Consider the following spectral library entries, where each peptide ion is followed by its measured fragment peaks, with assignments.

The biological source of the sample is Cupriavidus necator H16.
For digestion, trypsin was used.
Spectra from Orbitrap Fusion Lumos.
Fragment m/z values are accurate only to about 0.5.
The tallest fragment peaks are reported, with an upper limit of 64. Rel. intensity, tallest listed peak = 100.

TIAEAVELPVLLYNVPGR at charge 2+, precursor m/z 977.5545
187.04|6 = a2+
215.07|6
269.03|4
271.98|8
286.14|9 = b3+
300.07|4
329.12|17 = y3+
329.93|5
343.09|7
343.97|4
397.14|4 = b4-H2O+
415.07|11 = b4+
428.22|5 = y4+
454.18|4
468.20|11 = b5-H2O+
486.16|8 = b5+
496.16|5
514.30|4
525.06|4 = y5-NH3+
567.20|14 = b6-H2O+
581.13|5
583.05|4
585.16|7 = b6+
586.24|8
597.19|9
660.54|6
696.27|13 = b7-H2O+
697.32|7 = b7-H2O+ M+1
705.27|10 = y6+
706.18|4 = y6+ M+1
714.21|8 = b7+
715.74|4
731.79|5
739.23|5
749.29|5
783.28|4
799.20|5
803.56|5
809.34|6 = b8-H2O+
810.36|4 = b8-H2O+ M+1
811.25|4
814.25|5
818.43|7 = y7+
827.38|5 = b8+
853.57|4
857.54|5
861.83|5
895.57|4
931.37|6 = y8+
1127.54|95 = y10+
1128.48|100
1129.00|11
1129.56|9
1240.58|12 = y11+
1241.61|21
1369.61|19 = y12+
1369.97|5
1370.63|34
1371.55|5
1468.76|10 = y13+
1469.64|11 = y13+ M+1
1539.56|4
1540.58|10
1668.92|4 = y15+
Confidence: 0.99